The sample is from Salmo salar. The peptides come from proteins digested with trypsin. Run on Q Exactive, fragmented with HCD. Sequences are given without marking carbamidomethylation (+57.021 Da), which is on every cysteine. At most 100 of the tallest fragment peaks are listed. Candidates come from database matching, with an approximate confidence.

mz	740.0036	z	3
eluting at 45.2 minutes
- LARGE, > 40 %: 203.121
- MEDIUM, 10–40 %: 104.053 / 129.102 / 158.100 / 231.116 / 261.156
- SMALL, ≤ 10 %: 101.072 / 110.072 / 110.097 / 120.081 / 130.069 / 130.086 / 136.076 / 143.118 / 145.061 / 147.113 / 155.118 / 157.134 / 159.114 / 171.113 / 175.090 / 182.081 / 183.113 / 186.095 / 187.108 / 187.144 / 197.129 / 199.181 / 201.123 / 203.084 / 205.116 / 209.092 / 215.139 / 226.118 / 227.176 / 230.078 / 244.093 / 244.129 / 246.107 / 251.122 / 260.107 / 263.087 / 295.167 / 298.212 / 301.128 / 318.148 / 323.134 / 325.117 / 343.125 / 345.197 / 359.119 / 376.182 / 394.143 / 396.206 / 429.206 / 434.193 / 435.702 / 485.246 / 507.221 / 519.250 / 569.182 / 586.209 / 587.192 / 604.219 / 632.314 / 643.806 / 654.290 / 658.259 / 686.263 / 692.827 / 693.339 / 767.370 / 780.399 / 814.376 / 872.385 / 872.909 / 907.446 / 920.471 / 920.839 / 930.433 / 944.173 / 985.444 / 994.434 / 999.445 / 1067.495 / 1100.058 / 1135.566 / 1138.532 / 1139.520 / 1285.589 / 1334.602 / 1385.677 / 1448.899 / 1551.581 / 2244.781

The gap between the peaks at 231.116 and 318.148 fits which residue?
For a gap of 87.032, the match is serine (S), with residue mass 87.032.

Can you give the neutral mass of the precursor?
2216.989 Da, obtained as 3 × (m/z − 1.00728).

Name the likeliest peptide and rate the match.
MVSGTDNEVFAHYIFMDNK [0.99]

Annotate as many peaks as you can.
a2: 203.121
imm. M: 104.053
y2: 261.156
b2: 231.116
y1-H2O: 129.102
y5: 654.290
y1: 147.113
imm. F: 120.081
imm. H: 110.072
imm. Y: 136.076
y1-NH3: 130.086
y4: 507.221
y3: 376.182
y7: 930.433
y10: 1285.589
y2-NH3: 244.129
y17++: 994.434
y6: 767.370
y9: 1138.532
internal VS: 187.108
y8: 1067.495
internal NE: 244.093
internal FMD: 394.143
b3: 318.148
internal SGT: 246.107
y13++: 814.376
y17-H2O++: 985.444
internal DN: 230.078
internal SG: 145.061
y11++: 692.827
internal AHYI: 485.246
internal DNE: 359.119
internal HY: 301.128

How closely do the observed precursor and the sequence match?
Theoretical m/z 740.0030; mass error +0.9 ppm.